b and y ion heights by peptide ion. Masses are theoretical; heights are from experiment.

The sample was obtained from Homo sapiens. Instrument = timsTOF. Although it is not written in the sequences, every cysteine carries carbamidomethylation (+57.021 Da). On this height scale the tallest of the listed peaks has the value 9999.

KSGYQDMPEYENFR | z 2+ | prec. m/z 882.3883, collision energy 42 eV
mz=564.2776 y=4253 assignment=b5
mz=565.2729 y=4328 assignment=y4
mz=679.3046 y=5151 assignment=b6
mz=728.3362 y=7162 assignment=y5
mz=810.3451 y=9999 assignment=b7
mz=857.3788 y=3283 assignment=y6
mz=954.4316 y=746 assignment=y7
mz=1085.4720 y=1493 assignment=y8
mz=1200.4990 y=5224 assignment=y9

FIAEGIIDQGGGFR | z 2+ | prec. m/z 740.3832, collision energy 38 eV
mz=261.1598 y=7299 assignment=b2
mz=332.1969 y=5034 assignment=b3
mz=436.2303 y=5986 assignment=y4
mz=461.2395 y=4816 assignment=b4
mz=493.2518 y=2920 assignment=y5
mz=518.2609 y=3503 assignment=b5
mz=621.3104 y=2920 assignment=y6
mz=736.3373 y=9999 assignment=y7
mz=744.4291 y=2846 assignment=b7
mz=849.4213 y=3357 assignment=y8
mz=859.4560 y=4233 assignment=b8
mz=1019.5269 y=1970 assignment=y10
mz=1148.5695 y=3066 assignment=y11
mz=1219.6066 y=5180 assignment=y12

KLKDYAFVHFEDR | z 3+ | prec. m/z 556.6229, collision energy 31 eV
mz=290.1459 y=3879 assignment=y2
mz=352.1616 y=7846 assignment=y5^2
mz=360.2080 y=6552 assignment=b6^2
mz=370.2813 y=5000 assignment=b3
mz=419.1885 y=7411 assignment=y3
mz=475.2299 y=4482 assignment=y7^2
mz=485.3082 y=4655 assignment=b4
mz=510.7485 y=7929 assignment=y8^2
mz=551.8058 y=2844 assignment=b9^2
mz=566.2569 y=6894 assignment=y4
mz=592.2802 y=7328 assignment=y9^2
mz=649.7936 y=3879 assignment=y10^2
mz=703.3158 y=9999 assignment=y5
mz=713.8411 y=5947 assignment=y11^2
mz=719.4086 y=5688 assignment=b6
mz=747.3748 y=6035 assignment=b12^2
mz=770.3832 y=5605 assignment=y12^2
mz=802.3842 y=6376 assignment=y6
mz=866.4771 y=3706 assignment=b7
mz=949.4526 y=4397 assignment=y7
mz=965.5455 y=2069 assignment=b8
mz=1020.4897 y=6205 assignment=y8
mz=1183.5531 y=776 assignment=y9
mz=1298.5801 y=5346 assignment=y10

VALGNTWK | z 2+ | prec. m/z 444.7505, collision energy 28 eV
mz=333.1921 y=5307 assignment=y2
mz=434.2398 y=2593 assignment=y3
mz=548.2827 y=3579 assignment=y4
mz=605.3042 y=9999 assignment=y5
mz=718.3882 y=3332 assignment=y6
mz=789.4254 y=4692 assignment=y7

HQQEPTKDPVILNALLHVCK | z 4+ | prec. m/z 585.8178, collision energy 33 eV
mz=266.1248 y=3144 assignment=b2
mz=307.1435 y=4150 assignment=y2
mz=385.2231 y=3962 assignment=y6^2
mz=406.2119 y=1321 assignment=y3
mz=482.7278 y=7987 assignment=b8^2
mz=523.2260 y=9999 assignment=b4
mz=531.2542 y=4401 assignment=b9^2
mz=543.2708 y=3208 assignment=y4
mz=580.7884 y=5976 assignment=b10^2
mz=620.2787 y=4904 assignment=b5
mz=637.3304 y=5976 assignment=b11^2
mz=656.3549 y=3396 assignment=y5
mz=840.4760 y=5595 assignment=y7
mz=909.5189 y=2326 assignment=y16^2
mz=954.5189 y=3711 assignment=y8
mz=964.4483 y=2766 assignment=b8
mz=1017.5602 y=2956 assignment=b18^2
mz=1067.6030 y=3459 assignment=y9

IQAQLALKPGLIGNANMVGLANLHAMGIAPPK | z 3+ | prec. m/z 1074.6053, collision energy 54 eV
mz=242.1499 y=7421 assignment=b2
mz=313.1870 y=5229 assignment=b3
mz=341.2183 y=3635 assignment=y3
mz=412.2554 y=7197 assignment=y4
mz=441.2456 y=3940 assignment=b4
mz=554.3297 y=2954 assignment=b5
mz=567.3557 y=5151 assignment=b11^2
mz=610.3344 y=757 assignment=y12^2
mz=625.3668 y=5380 assignment=b6
mz=709.4299 y=9091 assignment=b14^2
mz=713.4015 y=4545 assignment=y7
mz=738.4509 y=4016 assignment=b7
mz=744.9485 y=6967 assignment=b15^2
mz=784.4386 y=4243 assignment=y8
mz=866.5458 y=3484 assignment=b8
mz=902.9817 y=3940 assignment=y18^2
mz=921.4975 y=3408 assignment=y9
mz=988.5139 y=5000 assignment=y20^2
mz=1034.5815 y=3940 assignment=y10
mz=1037.5957 y=9999 assignment=b21^2
mz=1130.1086 y=4697 assignment=y23^2
mz=1148.6245 y=757 assignment=y11
mz=1178.6350 y=8485 assignment=y24^2
mz=1219.6616 y=5302 assignment=y12
mz=1334.7432 y=4697 assignment=y27^2
mz=1389.7671 y=1439 assignment=y14
mz=1488.8356 y=5756 assignment=y15